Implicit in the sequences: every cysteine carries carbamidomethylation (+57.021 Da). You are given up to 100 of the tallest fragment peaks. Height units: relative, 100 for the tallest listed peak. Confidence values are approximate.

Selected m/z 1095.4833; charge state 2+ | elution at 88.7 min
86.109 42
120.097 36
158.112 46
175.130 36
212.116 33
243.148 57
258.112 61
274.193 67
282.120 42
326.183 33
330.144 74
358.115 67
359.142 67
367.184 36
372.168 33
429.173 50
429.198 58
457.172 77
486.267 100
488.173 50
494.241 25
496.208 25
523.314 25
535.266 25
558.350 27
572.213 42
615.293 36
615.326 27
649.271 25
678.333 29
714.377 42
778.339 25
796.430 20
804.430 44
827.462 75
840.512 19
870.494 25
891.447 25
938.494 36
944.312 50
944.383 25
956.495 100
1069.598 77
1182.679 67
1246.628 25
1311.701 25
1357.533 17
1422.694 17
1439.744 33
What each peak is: 274.193 = y2 +VR, 891.447 = y7, 1246.628 = y10 +LLE, 358.115 = b3 +(pyro)-QDM, 457.172 = b4 +V, 572.213 = b5 +D, 944.312 = b8 +DQE, 486.267 = y4-CH4SO, 714.377 = y6-CH4SO, 827.462 = y7-CH4SO, 956.495 = y8-CH4SO, 1182.679 = y10-CH4SO, 615.326 = y10-NH3^2+, 1311.701 = y11-CH4SO, 429.173 = a4
Proposed peptides:
- (pyro)-QDMVDDQELLELVEM(ox)EVR (90%)
PTMs: cyclisation to pyroglutamate on the N-terminus and oxidation on M15; Calculated monoisotopic mass: 2188.9868 Da; Matched intensity: 40%; Bonds covered: 6 of 17; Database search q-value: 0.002; Protein's organism: Helicobacter pylori; Observed mass: 2188.952 Da; Order not fixed by the main ion series: Q1-M3, D6-E8, L9-E11, L12-E16, V17-R18

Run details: Recorded for this sample: organism: Helicobacter pylori. Proteolysis was carried out with trypsin.